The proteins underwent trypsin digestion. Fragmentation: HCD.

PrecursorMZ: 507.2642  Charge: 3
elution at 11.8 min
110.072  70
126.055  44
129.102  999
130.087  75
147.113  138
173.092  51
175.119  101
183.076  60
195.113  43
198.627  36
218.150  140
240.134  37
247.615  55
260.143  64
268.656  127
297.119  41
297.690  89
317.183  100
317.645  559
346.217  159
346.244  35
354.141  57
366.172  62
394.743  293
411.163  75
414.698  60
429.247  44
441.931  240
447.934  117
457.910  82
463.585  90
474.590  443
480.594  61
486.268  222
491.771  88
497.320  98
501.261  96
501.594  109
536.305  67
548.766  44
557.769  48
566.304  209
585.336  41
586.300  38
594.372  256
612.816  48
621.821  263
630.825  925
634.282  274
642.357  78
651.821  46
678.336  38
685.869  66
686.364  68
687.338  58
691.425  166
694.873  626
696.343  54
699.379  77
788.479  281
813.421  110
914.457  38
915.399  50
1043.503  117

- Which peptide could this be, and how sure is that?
  MKELREEEEKAK
Posterior probability: 99%

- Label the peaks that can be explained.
  y1 (147.113); y2 (218.150); y3 (346.244); y9(2+) (566.304); y10(2+) (630.825); y11(2+) (694.873); y11(3+) (463.585); b2 (260.143); b10(2+) (651.821); b11(2+) (687.338); y1-18 (129.102); y1-17 (130.087); y10-18(2+) (621.821); y11-18(2+) (685.869); y11-17(2+) (686.364); b11-18(2+) (678.336); prec-18(3+) (501.261); prec-17(3+) (501.594)